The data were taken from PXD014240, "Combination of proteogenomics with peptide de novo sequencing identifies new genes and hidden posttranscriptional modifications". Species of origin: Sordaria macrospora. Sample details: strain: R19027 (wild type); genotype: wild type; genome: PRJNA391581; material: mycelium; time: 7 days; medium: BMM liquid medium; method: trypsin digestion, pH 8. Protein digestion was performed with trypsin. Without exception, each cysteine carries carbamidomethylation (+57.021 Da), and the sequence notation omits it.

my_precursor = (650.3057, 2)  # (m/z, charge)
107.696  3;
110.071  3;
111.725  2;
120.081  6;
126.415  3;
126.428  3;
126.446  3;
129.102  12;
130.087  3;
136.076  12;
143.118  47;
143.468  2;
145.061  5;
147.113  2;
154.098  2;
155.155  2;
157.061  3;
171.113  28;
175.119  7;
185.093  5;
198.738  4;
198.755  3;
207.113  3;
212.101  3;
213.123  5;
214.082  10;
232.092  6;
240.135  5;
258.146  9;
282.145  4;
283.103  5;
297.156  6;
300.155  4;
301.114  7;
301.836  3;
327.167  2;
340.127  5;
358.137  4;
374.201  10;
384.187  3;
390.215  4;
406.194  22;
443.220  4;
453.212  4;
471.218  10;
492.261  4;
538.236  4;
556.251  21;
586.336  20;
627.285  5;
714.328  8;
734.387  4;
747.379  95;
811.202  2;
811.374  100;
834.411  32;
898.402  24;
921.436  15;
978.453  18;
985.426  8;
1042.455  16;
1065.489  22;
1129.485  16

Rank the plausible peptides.
GLSGSSPSASFM(+15.99)R (0.99)

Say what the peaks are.
imm(F) 120.081; a2 143.118; int SG 145.061; b2 171.113; y1 175.119; int SP 185.093; int SGS-H2O 214.082; int SGS 232.092; b3-H2O 240.135; b3 258.146; b4-H2O 297.156; b5-H2O 384.187; y7++ 406.194; b6-H2O 471.218; y4-H2O 538.236; y4 556.251; y5 627.285; y6 714.328; y7-CH4SO 747.379; y7 811.374; y8-CH4SO 834.411; y8 898.402; y9-CH4SO 921.436; b11 978.453; y9 985.426; y10 1042.455; y11-CH4SO 1065.489; y11 1129.485

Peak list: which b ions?
b2, b3 and b11.

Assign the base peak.
Peak m/z 811.374 -> y7: the last 7 residues (PSASFMR), charge 1+.

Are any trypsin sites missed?
Missed sites: 0.